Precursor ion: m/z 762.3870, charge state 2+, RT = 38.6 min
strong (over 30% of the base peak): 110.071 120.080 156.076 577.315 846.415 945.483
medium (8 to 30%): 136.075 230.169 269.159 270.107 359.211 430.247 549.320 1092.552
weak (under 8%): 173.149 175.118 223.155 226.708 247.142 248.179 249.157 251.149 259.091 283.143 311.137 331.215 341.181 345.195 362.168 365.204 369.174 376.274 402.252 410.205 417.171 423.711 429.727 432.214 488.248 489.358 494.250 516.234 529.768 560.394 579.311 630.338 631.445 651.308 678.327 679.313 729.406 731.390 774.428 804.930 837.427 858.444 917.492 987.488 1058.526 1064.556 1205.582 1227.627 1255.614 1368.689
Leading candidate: [TMT6plex]-EAFPGDVFYLH (confidence 99%)
Modifications: a TMT 6/10/11-plex tag on the N-terminus; Chemical formula: C71[13C]4H103N14[15N]O19; Calculated monoisotopic mass: 1522.7659 Da; Bonds covered: 9 of 10; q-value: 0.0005; Measured neutral mass: 1522.759 Da
Peaks accounted for:
mz,ion
110.07,immonium H
120.08,immonium F
136.08,immonium Y
156.08,y1
230.17,intact tag
247.14,VF internal
251.15,y2-H2O
269.16,y2
270.11,PGD internal
283.14,FY-CO internal
311.14,FY internal
331.22,a1
359.21,b1
362.17,DVF internal
369.17,PGDV internal
402.25,a2
410.21,VFY internal
417.17,FPGD internal
430.25,b2
549.32,a3
577.32,b3
679.31,PGDVFY internal
731.39,b5
846.42,b6
917.49,a7
945.48,b7
1064.56,a8
1092.55,b8
1227.63,a9
1255.61,b9
1368.69,b10

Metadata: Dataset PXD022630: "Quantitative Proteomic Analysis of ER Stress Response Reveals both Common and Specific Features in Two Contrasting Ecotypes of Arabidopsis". Derived from Arabidopsis thaliana. Whole 9-day-old seedlings treated 12 h with 5 µg/mL tunicamycin or untreated; urea lysis, TCA precipitation, trypsin digestion, TMT labelling, high-pH reverse-phase fractionation, nanoLC-MS/MS on Q Exactive Plus. Sample conditions: material: whole seedlings. Digestion protease: trypsin. Precursor fragmentation: HCD.